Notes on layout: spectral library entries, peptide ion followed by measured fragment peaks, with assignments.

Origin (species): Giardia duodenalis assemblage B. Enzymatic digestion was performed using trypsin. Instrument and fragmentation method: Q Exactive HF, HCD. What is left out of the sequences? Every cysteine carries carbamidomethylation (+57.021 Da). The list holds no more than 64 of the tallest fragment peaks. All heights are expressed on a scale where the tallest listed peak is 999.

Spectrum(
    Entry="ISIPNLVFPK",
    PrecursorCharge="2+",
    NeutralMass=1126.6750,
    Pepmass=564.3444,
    ms2=[(84.045, 12), (84.081, 23, "imm. K-NH3"), (86.097, 999, "imm. L/I"), (86.102, 15), (102.055, 33), (120.081, 37, "imm. F"), (129.102, 32, "y1-H2O"), (130.086, 20, "y1-NH3"), (136.075, 36), (143.117, 11), (147.113, 46, "y1"), (173.129, 73, "a2"), (183.113, 32, "b2-H2O"), (197.128, 11), (201.123, 142, "b2"), (212.103, 51, "internal PN"), (215.139, 260), (216.185, 78), (243.133, 120), (244.165, 52, "y2"), (279.096, 13), (294.148, 10), (294.180, 62), (296.196, 48, "b3-H2O"), (302.332, 29), (312.154, 16), (325.187, 58, "internal IPN"), (330.166, 16), (364.184, 14), (391.234, 78, "y3"), (392.182, 32), (396.260, 17), (407.265, 25), (407.744, 94, "y7²⁺"), (424.256, 52, "internal PNLV"), (461.203, 19), (479.215, 70), (490.299, 15, "y4"), (522.291, 31), (543.328, 26), (554.296, 24), (571.325, 66, "internal PNLVF"), (603.381, 13, "y5"), (685.355, 50), (717.423, 20, "y6"), (798.432, 18), (814.482, 192, "y7"), (885.468, 135), (927.557, 18, "y8"), (996.499, 19), (1014.525, 37)]
)
Confidence: high

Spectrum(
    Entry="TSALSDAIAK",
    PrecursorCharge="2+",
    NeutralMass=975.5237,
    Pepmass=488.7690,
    ms2=[(70.066, 143), (72.082, 269), (74.061, 300, "a1"), (84.045, 148), (84.081, 268, "imm. K-NH3"), (86.097, 999, "imm. L/I"), (101.071, 116), (102.055, 103), (104.053, 130), (110.072, 236), (112.087, 61), (115.087, 53), (116.071, 78), (120.081, 155), (129.066, 70), (129.102, 355, "y1-H2O"), (130.086, 81, "y1-NH3"), (136.076, 335), (143.081, 127), (145.061, 54), (147.112, 233, "y1"), (157.133, 360), (158.092, 64), (159.076, 68), (161.092, 411, "a2"), (171.076, 298, "b2-H2O"), (173.128, 66), (175.090, 80), (175.119, 493), (185.128, 218), (187.144, 265), (189.087, 310, "b2"), (200.139, 52, "y2-H2O"), (201.123, 159, "y2-NH3"), (208.071, 91), (215.138, 117), (217.081, 132), (218.149, 124, "y2"), (225.098, 281), (229.118, 91), (235.142, 52), (242.113, 224, "b3-H2O"), (260.123, 81, "b3"), (274.103, 67, "internal SDA"), (287.134, 81), (288.202, 143), (302.308, 48), (302.351, 136), (304.161, 116), (387.187, 89, "internal ALSD"), (402.270, 81, "y4"), (458.224, 83), (471.256, 118), (563.316, 78), (604.330, 234, "y6"), (633.323, 59), (637.350, 50), (647.296, 51), (717.412, 153, "y7"), (734.379, 51), (751.387, 107), (760.381, 94), (788.455, 183, "y8"), (791.423, 109)]
)
Confidence: high